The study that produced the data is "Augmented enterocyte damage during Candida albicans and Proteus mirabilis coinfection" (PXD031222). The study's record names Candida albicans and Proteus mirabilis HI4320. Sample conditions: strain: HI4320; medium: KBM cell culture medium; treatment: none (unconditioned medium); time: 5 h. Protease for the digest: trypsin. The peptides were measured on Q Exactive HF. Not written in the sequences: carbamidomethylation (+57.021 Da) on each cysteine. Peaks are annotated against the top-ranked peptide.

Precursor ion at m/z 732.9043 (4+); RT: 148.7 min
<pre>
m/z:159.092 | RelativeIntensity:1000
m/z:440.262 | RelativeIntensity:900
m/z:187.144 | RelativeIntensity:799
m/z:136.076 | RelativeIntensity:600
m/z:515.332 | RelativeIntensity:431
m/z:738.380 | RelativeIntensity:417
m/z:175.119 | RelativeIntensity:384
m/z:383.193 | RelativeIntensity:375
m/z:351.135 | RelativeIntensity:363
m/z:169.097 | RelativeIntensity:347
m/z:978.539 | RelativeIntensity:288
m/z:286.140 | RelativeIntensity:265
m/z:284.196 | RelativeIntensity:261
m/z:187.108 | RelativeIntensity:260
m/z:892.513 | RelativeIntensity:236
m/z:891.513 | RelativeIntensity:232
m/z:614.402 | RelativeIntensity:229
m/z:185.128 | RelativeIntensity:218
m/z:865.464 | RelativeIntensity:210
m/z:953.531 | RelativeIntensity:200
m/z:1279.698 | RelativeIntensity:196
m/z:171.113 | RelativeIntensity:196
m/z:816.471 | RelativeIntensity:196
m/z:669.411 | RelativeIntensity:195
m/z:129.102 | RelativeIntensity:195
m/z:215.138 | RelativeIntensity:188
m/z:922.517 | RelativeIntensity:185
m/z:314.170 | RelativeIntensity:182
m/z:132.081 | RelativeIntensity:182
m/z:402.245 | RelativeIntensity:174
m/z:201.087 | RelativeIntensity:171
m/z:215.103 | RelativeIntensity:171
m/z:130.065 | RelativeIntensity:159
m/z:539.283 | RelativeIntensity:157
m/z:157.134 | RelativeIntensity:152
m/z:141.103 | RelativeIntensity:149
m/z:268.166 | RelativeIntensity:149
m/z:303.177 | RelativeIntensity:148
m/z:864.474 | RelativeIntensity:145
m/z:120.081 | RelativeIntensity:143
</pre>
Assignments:
mz,ion
120.081,imm. F
175.119,y1
187.144,a2
215.138,b2
268.166,PAV internal
284.196,a3
286.140,AVD internal
314.170,VDV internal
383.193,PAVD internal
440.262,y4
539.283,PAVDVG internal
669.411,y6
816.471,y7
953.531,y8
1279.698,y11
What it could be:
  TLPAVDVGAQLALAELSPTQHFTKPPAR, probability 90%
Mods: none; Chemical formula: C132H214N36O39; Theoretical neutral mass: 2927.5869 Da; Share of listed intensity explained: 40%; Bonds covered: 7 of 27; Organism: Proteus mirabilis